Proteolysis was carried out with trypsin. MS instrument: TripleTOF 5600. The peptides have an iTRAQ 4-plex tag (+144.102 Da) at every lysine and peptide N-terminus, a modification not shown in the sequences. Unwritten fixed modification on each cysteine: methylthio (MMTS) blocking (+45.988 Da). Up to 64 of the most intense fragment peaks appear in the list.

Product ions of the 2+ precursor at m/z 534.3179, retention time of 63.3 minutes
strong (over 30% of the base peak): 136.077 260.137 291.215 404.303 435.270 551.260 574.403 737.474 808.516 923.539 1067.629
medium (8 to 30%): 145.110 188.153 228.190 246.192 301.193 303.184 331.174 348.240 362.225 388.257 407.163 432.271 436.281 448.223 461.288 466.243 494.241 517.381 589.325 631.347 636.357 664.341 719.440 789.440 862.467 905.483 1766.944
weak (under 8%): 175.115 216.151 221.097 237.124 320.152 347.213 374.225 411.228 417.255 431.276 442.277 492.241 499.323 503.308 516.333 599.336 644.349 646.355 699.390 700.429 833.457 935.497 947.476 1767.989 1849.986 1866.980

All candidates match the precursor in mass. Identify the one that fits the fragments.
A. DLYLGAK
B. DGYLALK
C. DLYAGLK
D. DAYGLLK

Final answer: D, DAYGLLK.

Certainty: 99%
Marked peaks:
* 136.077 = imm(Y)
* 145.110 = tag ion
* 260.137 = b1
* 291.215 = y1
* 303.184 = a2
* 331.174 = b2
* 404.303 = y2
* 466.243 = a3
* 494.241 = b3
* 517.381 = y3
* 551.260 = b4
* 574.403 = y4
* 664.341 = b5
* 737.474 = y5
* 808.516 = y6
* 1067.629 = prec